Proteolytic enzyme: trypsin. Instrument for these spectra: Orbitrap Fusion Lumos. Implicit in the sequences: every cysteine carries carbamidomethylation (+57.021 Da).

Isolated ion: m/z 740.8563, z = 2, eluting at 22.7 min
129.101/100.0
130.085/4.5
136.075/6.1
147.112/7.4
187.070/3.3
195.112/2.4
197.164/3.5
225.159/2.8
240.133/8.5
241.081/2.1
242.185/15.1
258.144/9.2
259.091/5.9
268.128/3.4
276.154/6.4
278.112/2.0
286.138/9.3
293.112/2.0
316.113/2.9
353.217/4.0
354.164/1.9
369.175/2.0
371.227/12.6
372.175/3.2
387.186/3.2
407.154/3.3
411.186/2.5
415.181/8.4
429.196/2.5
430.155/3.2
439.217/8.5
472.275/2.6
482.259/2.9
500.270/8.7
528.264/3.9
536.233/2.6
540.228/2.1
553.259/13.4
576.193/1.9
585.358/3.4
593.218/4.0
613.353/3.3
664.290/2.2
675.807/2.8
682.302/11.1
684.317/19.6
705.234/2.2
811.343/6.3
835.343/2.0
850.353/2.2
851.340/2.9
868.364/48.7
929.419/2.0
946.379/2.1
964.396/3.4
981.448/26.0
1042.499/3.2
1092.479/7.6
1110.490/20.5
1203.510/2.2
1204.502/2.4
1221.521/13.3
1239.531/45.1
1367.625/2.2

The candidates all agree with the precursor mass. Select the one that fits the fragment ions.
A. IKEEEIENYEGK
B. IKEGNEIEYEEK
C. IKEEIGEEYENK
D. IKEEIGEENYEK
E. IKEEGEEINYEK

It's D: IKEEIGEENYEK.

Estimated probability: 99%
Assignments:
147.112  y1
276.154  y2
439.217  y3
553.259  y4
682.302  y5
811.343  y6
868.364  y7
981.448  y8
1110.490  y9
1239.531  y10
1367.625  y11
684.317  y11++
242.185  b2
371.227  b3
500.270  b4
613.353  b5
1042.499  b9
129.101  y1-H2O
130.085  y1-NH3
258.144  y2-H2O
536.233  y4-NH3
664.290  y5-H2O
850.353  y7-H2O
851.340  y7-NH3
1092.479  y9-H2O
1221.521  y10-H2O
675.807  y11-NH3++
225.159  b2-NH3
353.217  b3-H2O
482.259  b4-H2O
472.275  a4
585.358  a5
187.070  internal GE
241.081  internal EE-H2O
259.091  internal EE
278.112  internal NY
293.112  internal YE
316.113  internal GEE
354.164  internal EEI-H2O
369.175  internal KEE-H2O
372.175  internal EEI
387.186  internal KEE
407.154  internal ENY
429.196  internal EEIG
430.155  internal GEEN
136.075  imm Y